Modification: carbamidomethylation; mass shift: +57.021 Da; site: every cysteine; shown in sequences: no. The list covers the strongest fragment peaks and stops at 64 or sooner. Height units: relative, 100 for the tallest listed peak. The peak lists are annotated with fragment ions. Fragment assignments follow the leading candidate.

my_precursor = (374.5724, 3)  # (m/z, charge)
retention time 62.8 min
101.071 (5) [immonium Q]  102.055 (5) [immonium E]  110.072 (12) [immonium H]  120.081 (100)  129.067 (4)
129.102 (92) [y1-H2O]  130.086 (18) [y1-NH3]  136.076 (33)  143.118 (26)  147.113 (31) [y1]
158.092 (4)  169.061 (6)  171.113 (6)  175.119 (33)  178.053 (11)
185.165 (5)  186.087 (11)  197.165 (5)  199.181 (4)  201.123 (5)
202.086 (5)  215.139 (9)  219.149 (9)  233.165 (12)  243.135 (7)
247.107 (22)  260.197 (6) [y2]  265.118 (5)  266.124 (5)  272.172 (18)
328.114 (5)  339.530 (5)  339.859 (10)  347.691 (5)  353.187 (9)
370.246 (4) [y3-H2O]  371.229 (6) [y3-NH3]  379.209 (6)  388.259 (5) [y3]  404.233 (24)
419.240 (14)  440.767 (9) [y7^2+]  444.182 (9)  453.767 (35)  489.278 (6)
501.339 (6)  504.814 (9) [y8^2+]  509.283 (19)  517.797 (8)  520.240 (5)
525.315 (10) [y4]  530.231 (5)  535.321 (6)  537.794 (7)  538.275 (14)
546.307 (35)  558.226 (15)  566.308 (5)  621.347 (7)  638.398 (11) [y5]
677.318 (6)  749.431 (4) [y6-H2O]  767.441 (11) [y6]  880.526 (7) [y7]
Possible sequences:
1. IKLELHQLK [99%]
Molecular formula: C52H92N14O13; Precursor mass error: -1.3 ppm; Bonds covered: 8 of 8; Protein: Mitochondrial calcium uniporter regulator 1 (Mcur1, Q9CXD6); Protein's organism: Mus musculus; Neutral mass: 1120.695 Da
Further peaks fit a co-eluting peptide: RGDDGGFFPR, charge 3, m/z 375.18; its peaks: y1 = 175.12 | y2 = 272.17 | y3 = 419.24 | b4 = 444.18 | b6 = 558.23 | y4 = 566.31

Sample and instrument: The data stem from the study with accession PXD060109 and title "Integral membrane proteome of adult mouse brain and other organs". This sample is of Mus musculus origin. Sample details: genotype: wild type; material: intestine; extract: integral membrane fraction (carbonate-extracted); time: adult. Proteolytic enzyme: trypsin.